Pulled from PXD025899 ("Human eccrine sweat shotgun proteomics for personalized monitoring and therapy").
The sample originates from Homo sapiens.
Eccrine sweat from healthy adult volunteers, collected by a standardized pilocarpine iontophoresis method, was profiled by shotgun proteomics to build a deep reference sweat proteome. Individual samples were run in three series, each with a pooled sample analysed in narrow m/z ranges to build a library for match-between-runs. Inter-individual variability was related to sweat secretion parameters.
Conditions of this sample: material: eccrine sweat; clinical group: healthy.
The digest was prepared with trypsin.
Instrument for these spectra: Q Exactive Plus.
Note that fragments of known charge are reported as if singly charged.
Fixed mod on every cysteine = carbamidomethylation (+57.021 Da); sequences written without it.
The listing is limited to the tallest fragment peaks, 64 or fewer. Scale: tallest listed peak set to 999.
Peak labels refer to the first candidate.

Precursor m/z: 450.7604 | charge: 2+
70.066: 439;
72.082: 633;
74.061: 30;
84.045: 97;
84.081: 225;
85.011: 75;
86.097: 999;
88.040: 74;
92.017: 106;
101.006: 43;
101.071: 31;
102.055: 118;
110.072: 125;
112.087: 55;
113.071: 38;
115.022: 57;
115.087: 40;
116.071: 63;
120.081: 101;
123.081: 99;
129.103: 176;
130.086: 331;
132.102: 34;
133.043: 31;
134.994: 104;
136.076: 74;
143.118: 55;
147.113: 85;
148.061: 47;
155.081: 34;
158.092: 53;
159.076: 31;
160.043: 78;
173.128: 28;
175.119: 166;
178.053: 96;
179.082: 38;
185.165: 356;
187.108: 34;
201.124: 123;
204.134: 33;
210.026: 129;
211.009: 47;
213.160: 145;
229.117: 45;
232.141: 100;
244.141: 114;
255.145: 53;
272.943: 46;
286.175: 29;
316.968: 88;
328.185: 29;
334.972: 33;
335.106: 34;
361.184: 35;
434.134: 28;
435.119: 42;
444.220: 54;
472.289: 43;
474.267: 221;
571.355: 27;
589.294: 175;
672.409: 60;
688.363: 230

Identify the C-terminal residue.
Arginine (R).

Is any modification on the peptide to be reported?
No, none.

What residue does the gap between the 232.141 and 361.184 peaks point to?
Spacing 129.043 -> glutamate (E), residue mass 129.043.

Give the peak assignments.
175.119 -> y1 +R, 232.141 -> y2 +G, 361.184 -> y3 +E, 474.267 -> y4 +L, 688.363 -> y6 +DV, 213.160 -> b2 +VL, 328.185 -> b3 +D, 158.092 -> y1-17, 185.165 -> a2, 201.124 -> int LD-28, 229.117 -> int LD, 72.082 -> V immonium, 84.045 -> E-18 immonium, 86.097 -> L/I immonium, 88.040 -> D immonium, 102.055 -> E immonium, 112.087 -> R-17 immonium

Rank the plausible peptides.
VLDVLEGR [firm, 99%]

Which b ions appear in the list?
b2 and b3.

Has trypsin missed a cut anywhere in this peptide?
None.

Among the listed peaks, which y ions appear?
y1, y2, y3, y4 and y6.